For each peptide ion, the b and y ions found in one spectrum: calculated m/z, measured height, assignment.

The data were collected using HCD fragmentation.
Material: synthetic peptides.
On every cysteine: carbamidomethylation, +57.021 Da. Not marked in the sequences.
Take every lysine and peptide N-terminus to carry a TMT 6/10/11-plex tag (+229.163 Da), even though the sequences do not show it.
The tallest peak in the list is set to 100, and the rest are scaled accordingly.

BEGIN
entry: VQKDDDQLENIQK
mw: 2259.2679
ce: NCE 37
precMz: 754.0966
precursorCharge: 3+
| Mass | INTENSITY % | Annotation |
| ----- | ----- | ----- |
| 329.239 | 15 | b1+ |
| 376.276 | 36 | y1+ |
| 407.781 | 4 | b3++ |
| 457.297 | 7 | b2+ |
| 465.295 | 29 | b4++ |
| 504.334 | 43 | y2+ |
| 522.808 | 45 | b5++ |
| 580.322 | 100 | b6++ |
| 617.418 | 15 | y3+ |
| 644.351 | 43 | b7++ |
| 700.893 | 17 | b8++ |
| 731.461 | 20 | y4+ |
| 765.414 | 24 | b9++ |
| 822.436 | 27 | b10++ |
| 860.504 | 13 | y5+ |
| 878.978 | 5 | b11++ |
| 902.496 | 2 | y11++ |
| 929.582 | 2 | b4+ |
| 943.007 | 2 | b12++ |
| 966.526 | 3 | y12++ |
| 973.588 | 5 | y6+ |
| 1101.646 | 7 | y7+ |
| 1159.636 | 5 | b6+ |
| 1216.673 | 5 | y8+ |
| 1287.694 | 2 | b7+ |
| 1331.700 | 2 | y9+ |
| 1400.779 | 1 | b8+ |
| 1446.727 | 1 | y10+ |
| 1529.821 | 2 | b9+ |
| 1643.864 | 1 | b10+ |
END

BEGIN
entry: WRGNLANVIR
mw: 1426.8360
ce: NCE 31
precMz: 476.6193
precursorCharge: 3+
| Mass | INTENSITY % | Annotation |
| ----- | ----- | ----- |
| 175.119 | 100 | y1+ |
| 286.679 | 20 | y5++ |
| 288.203 | 7 | y2+ |
| 372.211 | 7 | b4++ |
| 387.271 | 7 | y3+ |
| 428.753 | 7 | y8++ |
| 464.272 | 13 | b6++ |
| 501.314 | 33 | y4+ |
| 521.293 | 80 | b7++ |
| 570.827 | 67 | b8++ |
| 572.351 | 27 | y5+ |
| 627.369 | 27 | b9++ |
END

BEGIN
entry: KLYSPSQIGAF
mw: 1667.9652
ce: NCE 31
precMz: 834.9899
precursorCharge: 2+
| Mass | INTENSITY % | Annotation |
| ----- | ----- | ----- |
| 166.086 | 6 | y1+ |
| 237.123 | 3 | y2+ |
| 294.145 | 2 | y3+ |
| 407.229 | 2 | y4+ |
| 567.850 | 13 | b6++ |
| 587.428 | 6 | b1+ |
| 631.879 | 100 | b7++ |
| 688.421 | 39 | b8++ |
| 700.512 | 4 | b2+ |
| 716.932 | 59 | b9++ |
| 719.372 | 3 | y7+ |
| 752.450 | 27 | b10++ |
| 863.576 | 10 | b3+ |
| 950.608 | 15 | b4+ |
| 1134.692 | 6 | b6+ |
| 1262.751 | 11 | b7+ |
| 1375.835 | 2 | b8+ |
END

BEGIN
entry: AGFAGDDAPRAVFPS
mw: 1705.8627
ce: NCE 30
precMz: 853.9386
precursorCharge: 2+
| Mass | INTENSITY % | Annotation |
| ----- | ----- | ----- |
| 203.103 | 37 | y2+ |
| 301.207 | 34 | b1+ |
| 350.171 | 16 | y3+ |
| 358.229 | 15 | b2+ |
| 505.297 | 23 | b3+ |
| 576.334 | 16 | b4+ |
| 594.304 | 17 | b10++ |
| 629.823 | 8 | b11++ |
| 633.356 | 4 | b5+ |
| 676.378 | 3 | y6+ |
| 679.357 | 24 | b12++ |
| 748.383 | 45 | b6+ |
| 752.891 | 47 | b13++ |
| 773.430 | 12 | y7+ |
| 801.417 | 11 | b14++ |
| 844.468 | 100 | y8+ |
| 863.410 | 90 | b7+ |
| 934.447 | 19 | b8+ |
| 959.495 | 27 | y9+ |
| 1074.521 | 1 | y10+ |
| 1131.543 | 7 | y11+ |
| 1202.580 | 6 | y12+ |
| 1349.648 | 2 | y13+ |
| 1406.670 | 4 | y14+ |
END

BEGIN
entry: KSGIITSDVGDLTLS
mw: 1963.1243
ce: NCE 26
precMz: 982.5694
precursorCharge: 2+
| Mass | INTENSITY % | Annotation |
| ----- | ----- | ----- |
| 219.134 | 3 | y2+ |
| 320.182 | 2 | y3+ |
| 433.266 | 1 | y4+ |
| 573.368 | 3 | b7++ |
| 587.428 | 4 | b1+ |
| 630.882 | 47 | b8++ |
| 674.460 | 1 | b2+ |
| 680.416 | 22 | b9++ |
| 704.383 | 2 | y7+ |
| 708.927 | 8 | b10++ |
| 766.440 | 100 | b11++ |
| 822.982 | 53 | b12++ |
| 844.566 | 5 | b4+ |
| 873.506 | 55 | b13++ |
| 930.048 | 16 | b14++ |
| 957.650 | 6 | b5+ |
| 1058.697 | 2 | b6+ |
| 1260.756 | 4 | b8+ |
| 1359.825 | 3 | b9+ |
| 1531.873 | 1 | b11+ |
END

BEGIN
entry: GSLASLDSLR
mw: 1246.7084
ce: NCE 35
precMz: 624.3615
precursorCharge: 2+
| Mass | INTENSITY % | Annotation |
| ----- | ----- | ----- |
| 175.119 | 55 | y1+ |
| 287.192 | 2 | b1+ |
| 288.203 | 6 | y2+ |
| 374.224 | 6 | b2+ |
| 375.235 | 100 | y3+ |
| 437.753 | 1 | y8++ |
| 490.262 | 5 | y4+ |
| 558.345 | 2 | b4+ |
| 603.346 | 9 | y5+ |
| 645.377 | 41 | b5+ |
| 758.461 | 13 | b6+ |
| 873.488 | 55 | b7+ |
| 874.499 | 21 | y8+ |
| 960.520 | 17 | b8+ |
| 961.531 | 4 | y9+ |
| 1073.604 | 8 | b9+ |
END